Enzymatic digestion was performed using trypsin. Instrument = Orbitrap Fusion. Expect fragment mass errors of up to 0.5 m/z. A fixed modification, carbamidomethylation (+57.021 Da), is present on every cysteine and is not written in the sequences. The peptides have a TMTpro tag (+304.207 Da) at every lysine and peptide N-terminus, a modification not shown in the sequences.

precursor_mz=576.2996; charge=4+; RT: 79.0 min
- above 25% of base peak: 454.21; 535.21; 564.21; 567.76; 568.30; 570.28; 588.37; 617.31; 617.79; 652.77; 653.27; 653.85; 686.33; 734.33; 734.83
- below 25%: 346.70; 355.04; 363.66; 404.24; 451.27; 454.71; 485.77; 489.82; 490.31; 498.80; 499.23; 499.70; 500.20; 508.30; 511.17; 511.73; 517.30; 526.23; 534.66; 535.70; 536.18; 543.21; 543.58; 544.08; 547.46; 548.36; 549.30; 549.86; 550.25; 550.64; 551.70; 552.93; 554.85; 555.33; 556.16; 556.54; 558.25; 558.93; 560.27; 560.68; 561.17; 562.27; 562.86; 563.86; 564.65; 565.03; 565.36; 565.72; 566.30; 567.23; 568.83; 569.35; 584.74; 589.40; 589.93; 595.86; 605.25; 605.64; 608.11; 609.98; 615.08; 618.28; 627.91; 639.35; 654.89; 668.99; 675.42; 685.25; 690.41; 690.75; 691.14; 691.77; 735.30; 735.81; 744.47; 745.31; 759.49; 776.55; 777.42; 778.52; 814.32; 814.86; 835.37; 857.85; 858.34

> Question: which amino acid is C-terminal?
R, that is, arginine.

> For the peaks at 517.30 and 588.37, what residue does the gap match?
For a gap of 71.07, the match is alanine (A), with residue mass 71.04.

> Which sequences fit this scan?
VLASCYAVIEEHGWAHR (99%)

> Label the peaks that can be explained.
[(653.27, "y11++"), (567.76, "y9++"), (734.83, "y12++"), (617.31, "y10++"), (588.37, "b3"), (517.30, "b2"), (675.42, "b4"), (835.37, "b5"), (814.32, "y13++"), (511.17, "y8++"), (589.40, "b3 isotope"), (404.24, "b1"), (857.85, "y14++"), (499.23, "b2-H2O")]

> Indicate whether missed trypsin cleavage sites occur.
Count: 0.

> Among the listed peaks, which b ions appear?
b1, b2, b3, b4 and b5.

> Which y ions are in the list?
y8, y9, y10, y11, y12, y13 and y14.

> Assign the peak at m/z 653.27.
m/z 653.27 is due to y11++, that is, the last 11 residues (AVIEEHGWAHR), charge 2+.